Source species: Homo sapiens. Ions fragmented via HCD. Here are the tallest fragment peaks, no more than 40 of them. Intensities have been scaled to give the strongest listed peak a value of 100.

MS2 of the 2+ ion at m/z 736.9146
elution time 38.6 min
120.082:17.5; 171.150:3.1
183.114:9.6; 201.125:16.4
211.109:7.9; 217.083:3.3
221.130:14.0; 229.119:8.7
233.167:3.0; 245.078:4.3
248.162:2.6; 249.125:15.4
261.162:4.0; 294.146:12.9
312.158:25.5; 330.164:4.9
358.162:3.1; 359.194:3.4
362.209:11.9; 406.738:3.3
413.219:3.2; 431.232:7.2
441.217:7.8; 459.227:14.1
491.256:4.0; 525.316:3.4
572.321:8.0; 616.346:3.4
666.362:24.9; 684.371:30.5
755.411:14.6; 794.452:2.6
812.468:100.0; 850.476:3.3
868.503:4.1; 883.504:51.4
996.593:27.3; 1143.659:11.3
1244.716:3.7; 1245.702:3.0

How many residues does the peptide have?
The peptide is 13 residues long.

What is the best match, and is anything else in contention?
EVTFLAPVTRPDK (0.99)

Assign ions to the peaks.
120.082 is F immonium; 201.125 is a2; 211.109 is b2-H2O; 221.130 is internal-TF-CO; 229.119 is b2; 233.167 is internal-FL-CO; 249.125 is internal-TF; 261.162 is internal-FL; 312.158 is b3-H2O; 330.164 is b3; 359.194 is y3; 362.209 is internal-TFL; 406.738 is y7²⁺; 459.227 is b4-H2O; 616.346 is y5; 666.362 is internal-PVTRPD; 794.452 is y7-H2O; 812.468 is y7; 883.504 is y8; 996.593 is y9; 1143.659 is y10; 1244.716 is y11

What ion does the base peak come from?
m/z 812.468, ion y7, the last 7 residues (PVTRPDK), charge 1+.

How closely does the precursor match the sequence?
The computed m/z is 736.9090; the error is therefore +7.6 ppm.

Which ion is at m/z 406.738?
m/z 406.738 = y7²⁺; the last 7 residues (PVTRPDK), charge 2+.

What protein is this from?
Oxaloacetate tautomerase FAHD2A, mitochondrial (FAHD2A, Q96GK7), residues 95 to 107.